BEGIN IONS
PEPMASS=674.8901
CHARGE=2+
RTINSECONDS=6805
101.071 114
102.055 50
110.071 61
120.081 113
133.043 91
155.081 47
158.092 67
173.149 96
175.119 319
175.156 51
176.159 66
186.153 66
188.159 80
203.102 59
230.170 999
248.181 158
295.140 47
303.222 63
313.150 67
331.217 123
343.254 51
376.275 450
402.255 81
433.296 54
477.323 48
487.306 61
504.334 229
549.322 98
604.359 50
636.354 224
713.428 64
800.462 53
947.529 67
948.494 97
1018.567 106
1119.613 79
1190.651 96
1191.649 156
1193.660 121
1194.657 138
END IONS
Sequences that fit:
1) (+229.16)-TAFSPSQLLR	0.99
PTMs: a TMT 6/10/11-plex tag on the N-terminus; Elemental formula: C58[13C]4H102N15[15N]O17; Calculated monoisotopic mass: 1347.7713 Da; Matched intensity: 53%; Backbone bonds with an ion: 6 of 9; Observed mass: 1347.766 Da
Fragment matches: 230.170: whole tag, 175.119: y_1, 636.354: b_4, 331.217: b_1, 101.071: immonium Q, 120.081: immonium F, 1018.567: y_9, 549.322: b_3, 948.494: b_7, 402.255: b_2, 158.092: y_1-NH3, 313.150: internal-PSQ, 947.529: y_8, 713.428: y_6, 303.222: a_1, 800.462: y_7, 295.140: internal-PSQ-H2O

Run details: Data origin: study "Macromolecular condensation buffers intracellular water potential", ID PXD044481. The material is from Mus musculus. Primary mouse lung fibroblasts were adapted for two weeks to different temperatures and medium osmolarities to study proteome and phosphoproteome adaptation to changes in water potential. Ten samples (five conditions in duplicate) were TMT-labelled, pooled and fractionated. The sample: material: primary lung fibroblasts; tmt channels: control, hypoosmotic, hyperosmotic, low temperature, high temperature (duplicates) mixed in one run. Cleaved with trypsin. For these measurements the instrument was Q Exactive and fragmentation was done by HCD.